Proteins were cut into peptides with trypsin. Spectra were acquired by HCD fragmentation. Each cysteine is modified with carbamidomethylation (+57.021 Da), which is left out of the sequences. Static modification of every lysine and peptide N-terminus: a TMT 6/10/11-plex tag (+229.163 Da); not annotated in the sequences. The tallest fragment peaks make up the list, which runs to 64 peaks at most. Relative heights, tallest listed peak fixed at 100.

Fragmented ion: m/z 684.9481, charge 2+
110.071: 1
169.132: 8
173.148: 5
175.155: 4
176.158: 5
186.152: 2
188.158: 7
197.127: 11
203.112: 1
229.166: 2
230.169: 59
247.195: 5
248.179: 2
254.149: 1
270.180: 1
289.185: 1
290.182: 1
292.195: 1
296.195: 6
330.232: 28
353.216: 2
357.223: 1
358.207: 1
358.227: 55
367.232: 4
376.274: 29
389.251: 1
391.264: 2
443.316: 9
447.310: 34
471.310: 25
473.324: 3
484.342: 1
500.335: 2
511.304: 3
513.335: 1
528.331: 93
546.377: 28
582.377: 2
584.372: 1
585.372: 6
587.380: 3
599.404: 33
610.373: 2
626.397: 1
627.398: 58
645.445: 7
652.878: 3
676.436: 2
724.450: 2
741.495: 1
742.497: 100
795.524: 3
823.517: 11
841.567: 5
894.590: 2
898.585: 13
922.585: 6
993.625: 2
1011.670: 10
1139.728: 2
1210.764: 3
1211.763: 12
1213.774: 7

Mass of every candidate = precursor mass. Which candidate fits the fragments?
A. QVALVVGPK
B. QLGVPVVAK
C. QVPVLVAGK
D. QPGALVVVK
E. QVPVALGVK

B

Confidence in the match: very strong, 99%
Marked peaks:
mz,ion
169.132,int(VP-CO)
197.127,int(VP)
230.169,whole tag
254.149,int(GVP)
270.180,int(LGV)
296.195,int(VPV)
330.232,a1
353.216,int(GVPV)
358.227,b1
367.232,int(LGVP)
376.274,y1
443.316,a2
447.310,y2
471.310,b2
500.335,a3
511.304,b3-NH3
528.331,b3
546.377,y3
599.404,a4
610.373,b4-NH3
627.398,b4
645.445,y4
676.436,precursor-NH3++
724.450,b5
742.497,y5
795.524,a6
823.517,b6
841.567,y6
894.590,a7
898.585,y7
922.585,b7
993.625,b8
1011.670,y8